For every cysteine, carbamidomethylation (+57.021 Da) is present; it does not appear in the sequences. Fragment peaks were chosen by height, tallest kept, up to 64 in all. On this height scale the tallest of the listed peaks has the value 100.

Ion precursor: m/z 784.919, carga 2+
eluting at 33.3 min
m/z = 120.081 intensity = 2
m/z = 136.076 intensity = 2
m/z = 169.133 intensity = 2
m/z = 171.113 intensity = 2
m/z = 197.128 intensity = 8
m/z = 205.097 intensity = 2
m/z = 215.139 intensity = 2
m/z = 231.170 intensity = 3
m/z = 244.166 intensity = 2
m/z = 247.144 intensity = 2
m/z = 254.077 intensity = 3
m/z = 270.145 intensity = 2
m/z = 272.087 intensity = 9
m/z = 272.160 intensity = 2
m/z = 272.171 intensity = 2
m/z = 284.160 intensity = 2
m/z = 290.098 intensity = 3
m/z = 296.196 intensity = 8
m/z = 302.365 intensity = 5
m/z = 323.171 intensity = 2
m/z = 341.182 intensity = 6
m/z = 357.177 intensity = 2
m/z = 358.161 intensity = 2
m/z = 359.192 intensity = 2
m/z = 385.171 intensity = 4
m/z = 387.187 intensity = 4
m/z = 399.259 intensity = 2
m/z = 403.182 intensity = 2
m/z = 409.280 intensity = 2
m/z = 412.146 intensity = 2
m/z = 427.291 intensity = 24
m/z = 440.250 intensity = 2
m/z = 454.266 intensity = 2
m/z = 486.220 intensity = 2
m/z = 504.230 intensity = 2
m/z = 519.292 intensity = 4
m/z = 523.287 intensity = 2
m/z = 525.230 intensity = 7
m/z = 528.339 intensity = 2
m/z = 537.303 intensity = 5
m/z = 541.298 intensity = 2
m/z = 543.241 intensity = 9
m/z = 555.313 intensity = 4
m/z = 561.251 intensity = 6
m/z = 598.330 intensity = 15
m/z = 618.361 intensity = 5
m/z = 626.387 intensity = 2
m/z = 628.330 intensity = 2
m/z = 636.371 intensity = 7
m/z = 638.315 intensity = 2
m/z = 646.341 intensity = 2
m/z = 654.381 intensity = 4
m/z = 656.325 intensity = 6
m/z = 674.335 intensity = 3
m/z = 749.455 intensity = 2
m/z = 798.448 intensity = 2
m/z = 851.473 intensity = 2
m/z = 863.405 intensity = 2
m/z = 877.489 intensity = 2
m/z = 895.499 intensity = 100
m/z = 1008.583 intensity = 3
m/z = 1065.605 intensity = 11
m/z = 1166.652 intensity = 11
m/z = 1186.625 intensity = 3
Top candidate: DSSITGIPSIPGATPR [very strong, 99%]
Modified residues: none
Explained intensity: 61%
Backbone bonds with an ion: 8 of 15
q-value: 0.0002
Observed mass: 1567.823 Da
Order not shown by the fragments: D1-S3, S9-I10, P11-T14, P15-R16
Explained peaks:
m/z = 120.081 intensity = 2 annotation = n/a
m/z = 136.076 intensity = 2 annotation = n/a
m/z = 169.133 intensity = 2 annotation = n/a
m/z = 171.113 intensity = 2 annotation = internal-GI
m/z = 197.128 intensity = 8 annotation = internal-IT-H2O
m/z = 205.097 intensity = 2 annotation = n/a
m/z = 215.139 intensity = 2 annotation = internal-IT
m/z = 231.170 intensity = 3 annotation = n/a
m/z = 244.166 intensity = 2 annotation = n/a
m/z = 247.144 intensity = 2 annotation = n/a
m/z = 254.077 intensity = 3 annotation = n/a
m/z = 270.145 intensity = 2 annotation = internal-ATP
m/z = 272.087 intensity = 9 annotation = b3-H2O
m/z = 272.160 intensity = 2 annotation = internal-ITG
m/z = 272.171 intensity = 2 annotation = y2
m/z = 284.160 intensity = 2 annotation = n/a
m/z = 290.098 intensity = 3 annotation = b3
m/z = 296.196 intensity = 8 annotation = n/a
m/z = 302.365 intensity = 5 annotation = n/a
m/z = 323.171 intensity = 2 annotation = n/a
m/z = 341.182 intensity = 6 annotation = n/a
m/z = 357.177 intensity = 2 annotation = n/a
m/z = 358.161 intensity = 2 annotation = n/a
m/z = 359.192 intensity = 2 annotation = internal-SITG
m/z = 385.171 intensity = 4 annotation = b4-H2O
m/z = 387.187 intensity = 4 annotation = n/a
m/z = 399.259 intensity = 2 annotation = n/a
m/z = 403.182 intensity = 2 annotation = b4
m/z = 409.280 intensity = 2 annotation = n/a
m/z = 412.146 intensity = 2 annotation = n/a
m/z = 427.291 intensity = 24 annotation = n/a
m/z = 440.250 intensity = 2 annotation = n/a
m/z = 454.266 intensity = 2 annotation = n/a
m/z = 486.220 intensity = 2 annotation = b5-H2O
m/z = 504.230 intensity = 2 annotation = b5
m/z = 519.292 intensity = 4 annotation = n/a
m/z = 523.287 intensity = 2 annotation = internal-PSIPGA
m/z = 525.230 intensity = 7 annotation = n/a
m/z = 528.339 intensity = 2 annotation = n/a
m/z = 537.303 intensity = 5 annotation = n/a
m/z = 541.298 intensity = 2 annotation = n/a
m/z = 543.241 intensity = 9 annotation = b6-H2O
m/z = 555.313 intensity = 4 annotation = n/a
m/z = 561.251 intensity = 6 annotation = b6
m/z = 598.330 intensity = 15 annotation = y6
m/z = 618.361 intensity = 5 annotation = n/a
m/z = 626.387 intensity = 2 annotation = n/a
m/z = 628.330 intensity = 2 annotation = n/a
m/z = 636.371 intensity = 7 annotation = n/a
m/z = 638.315 intensity = 2 annotation = n/a
m/z = 646.341 intensity = 2 annotation = a7
m/z = 654.381 intensity = 4 annotation = n/a
m/z = 656.325 intensity = 6 annotation = b7-H2O
m/z = 674.335 intensity = 3 annotation = b7
m/z = 749.455 intensity = 2 annotation = n/a
m/z = 798.448 intensity = 2 annotation = y8
m/z = 851.473 intensity = 2 annotation = n/a
m/z = 863.405 intensity = 2 annotation = n/a
m/z = 877.489 intensity = 2 annotation = y9-H2O
m/z = 895.499 intensity = 100 annotation = y9
m/z = 1008.583 intensity = 3 annotation = y10
m/z = 1065.605 intensity = 11 annotation = y11
m/z = 1166.652 intensity = 11 annotation = y12
m/z = 1186.625 intensity = 3 annotation = n/a

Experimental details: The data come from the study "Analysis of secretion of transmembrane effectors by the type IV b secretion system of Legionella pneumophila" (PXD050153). The sample under study is from Legionella pneumophila. Proteolysis was carried out with trypsin. Recorded with HCD fragmentation (instrument: Q Exactive).